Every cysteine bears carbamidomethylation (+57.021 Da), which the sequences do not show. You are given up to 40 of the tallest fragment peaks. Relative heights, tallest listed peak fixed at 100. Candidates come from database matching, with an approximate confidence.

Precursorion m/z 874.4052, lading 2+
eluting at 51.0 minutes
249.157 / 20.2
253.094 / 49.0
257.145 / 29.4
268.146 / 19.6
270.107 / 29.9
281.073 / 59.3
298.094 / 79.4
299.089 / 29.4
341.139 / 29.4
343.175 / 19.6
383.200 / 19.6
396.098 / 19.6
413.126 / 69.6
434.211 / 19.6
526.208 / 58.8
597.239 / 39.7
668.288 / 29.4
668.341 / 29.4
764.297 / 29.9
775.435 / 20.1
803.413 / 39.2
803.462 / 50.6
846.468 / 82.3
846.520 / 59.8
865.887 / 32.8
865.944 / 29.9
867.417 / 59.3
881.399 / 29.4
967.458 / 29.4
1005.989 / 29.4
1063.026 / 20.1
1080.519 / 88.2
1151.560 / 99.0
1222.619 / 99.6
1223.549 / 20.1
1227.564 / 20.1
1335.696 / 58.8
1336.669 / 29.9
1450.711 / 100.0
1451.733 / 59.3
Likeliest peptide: CHDLAANVAQFSCVR
Confidence in the match: secure
Not ruled out: -
PTMs: only the fixed ones
Elemental formula: C72H114N24O23S2
Calculated mass: 1746.7930 Da
Mass error: +1.6 ppm
Share of listed intensity explained: 57%
Bonds covered: 8 of 14
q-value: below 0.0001
Peak labels: 253.094: internal HD, 270.107: a2, 298.094: b2, 413.126: b3, 434.211: y3, 526.208: b4, 597.239: b5, 668.288: b6, 668.341: y12++, 865.887: precursor-NH3++, 867.417: y7, 881.399: b8, 1080.519: y9, 1151.560: y10, 1222.619: y11, 1227.564: b11, 1335.696: y12, 1450.711: y13

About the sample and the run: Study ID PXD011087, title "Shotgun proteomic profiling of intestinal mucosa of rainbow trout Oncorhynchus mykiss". Sample: Oncorhynchus mykiss. The sample: material: posterior intestinal mucosa; treatment: mock exposure (sterile tryptic soya broth); time: 3 days post exposure; extract: FASP tryptic digest. Peptides were generated by digestion with trypsin. Acquired on TripleTOF 5600.